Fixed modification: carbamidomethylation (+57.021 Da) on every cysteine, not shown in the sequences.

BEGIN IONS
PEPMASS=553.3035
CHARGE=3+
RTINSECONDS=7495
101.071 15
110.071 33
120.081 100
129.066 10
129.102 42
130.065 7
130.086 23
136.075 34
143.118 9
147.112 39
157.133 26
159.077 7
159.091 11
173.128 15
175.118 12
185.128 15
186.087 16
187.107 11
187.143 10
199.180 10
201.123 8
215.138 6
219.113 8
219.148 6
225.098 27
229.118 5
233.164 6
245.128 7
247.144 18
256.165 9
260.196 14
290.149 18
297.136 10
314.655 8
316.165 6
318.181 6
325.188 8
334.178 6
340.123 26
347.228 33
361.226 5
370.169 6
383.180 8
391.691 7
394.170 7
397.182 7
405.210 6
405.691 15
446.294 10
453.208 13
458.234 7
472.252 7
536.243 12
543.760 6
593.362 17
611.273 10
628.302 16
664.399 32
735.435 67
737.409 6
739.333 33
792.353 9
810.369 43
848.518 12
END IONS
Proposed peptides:
1. SHDLTGQAIASFVALK (confidence 99%)
Matched intensity: 69%; Bonds covered: 10 of 15; Source protein: Acetyl-coenzyme A synthetase (DASC09_062050, A0AAV5QWG8); Protein positions: 565-580; Neutral mass: 1656.889 Da; Residues the ladder does not order: S1-H2, T5-G6, S11-A14
Peaks accounted for: immonium F 120.081; y7 735.435; b8 810.369; y1-H2O 129.102; y1 147.112; b7 739.333; immonium H 110.071; y6 664.399; b2 225.098; int. AI-CO 157.133; b3 340.123; y1-NH3 130.086; int. FV 247.144; int. GQ 186.087; int. AI 185.128; b8++ 405.691; immonium Q 101.071; y2 260.196; b4 453.208; y8 848.518; b5-H2O 536.243; b6 611.273; int. LT-CO 187.143; b6-H2O++ 297.136; b8-H2O 792.353; int. AIA 256.165; int. DL-CO 201.123; int. TG 159.077; int. FV-CO 219.148; b7++ 370.169; int. FVA 318.181; int. LT 215.138; int. ASFV 405.210; int. DL 229.118

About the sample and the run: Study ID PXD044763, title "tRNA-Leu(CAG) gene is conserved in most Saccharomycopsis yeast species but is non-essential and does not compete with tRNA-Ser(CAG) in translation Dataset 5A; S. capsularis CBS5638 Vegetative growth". Organism(s): Saccharomycopsis capsularis. The sample: strain: CBS5638; material: cells; time: 3 days (vegetative growth); medium: YPD agar. Peptides were produced with trypsin as the protease. Instrument: Q Exactive; fragmentation: HCD.